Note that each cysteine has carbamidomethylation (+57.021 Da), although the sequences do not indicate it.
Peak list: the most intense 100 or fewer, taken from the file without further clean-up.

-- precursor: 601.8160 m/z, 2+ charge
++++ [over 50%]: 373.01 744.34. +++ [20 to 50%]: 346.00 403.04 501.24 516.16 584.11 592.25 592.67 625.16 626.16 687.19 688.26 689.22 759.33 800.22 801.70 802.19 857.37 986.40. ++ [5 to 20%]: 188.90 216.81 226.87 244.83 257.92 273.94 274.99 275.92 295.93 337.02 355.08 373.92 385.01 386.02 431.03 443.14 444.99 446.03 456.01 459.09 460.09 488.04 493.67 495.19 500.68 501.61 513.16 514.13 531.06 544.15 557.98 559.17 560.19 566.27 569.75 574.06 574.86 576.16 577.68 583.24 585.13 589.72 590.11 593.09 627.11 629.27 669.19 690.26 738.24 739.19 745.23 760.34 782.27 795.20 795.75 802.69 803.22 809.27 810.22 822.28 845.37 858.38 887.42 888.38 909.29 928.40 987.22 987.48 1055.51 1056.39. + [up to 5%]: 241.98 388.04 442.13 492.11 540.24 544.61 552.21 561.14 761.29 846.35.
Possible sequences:
* SEEIDLIQQK - almost certain
Modifications: none; Elemental formula: C51H87N13O20; Calculated mass: 1201.6190 Da; Error: -1.3 ppm; Intensity explained: 43%; Bond coverage: 8 of 9; Neutral mass: 1201.617 Da
Explained peaks: y6²⁺ = 373.01, y6 = 744.34, y3 = 403.04, y8 = 986.40, y4 = 516.16, y7 = 857.37, b7 = 800.22, b3 = 346.00, b6 = 687.19, precursor-H2O²⁺ = 592.67, b4 = 459.09, b5 = 574.06, y5 = 629.27, b9 = 1056.39, b2 = 216.81, y3-H2O = 385.01, b6-H2O = 669.19, y6 M+1 = 745.23, y2 = 274.99, b7-H2O = 782.27, a4 = 431.03, y2-NH3 = 257.92, a2 = 188.90, y8 M+1 = 987.22, y8²⁺ = 493.67, b8 = 928.40, y7 M+1 = 858.38, b5 M+1 = 574.86

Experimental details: Sample origin: Rhizobium cf. leguminosarum. The sample: material: whole cell lysate; treatment: sulfoquinovose. The sample was digested using trypsin. The spectra come from LTQ Orbitrap Elite, and fragmentation was by CID. The fragment scans are low resolution (about ±0.5 m/z).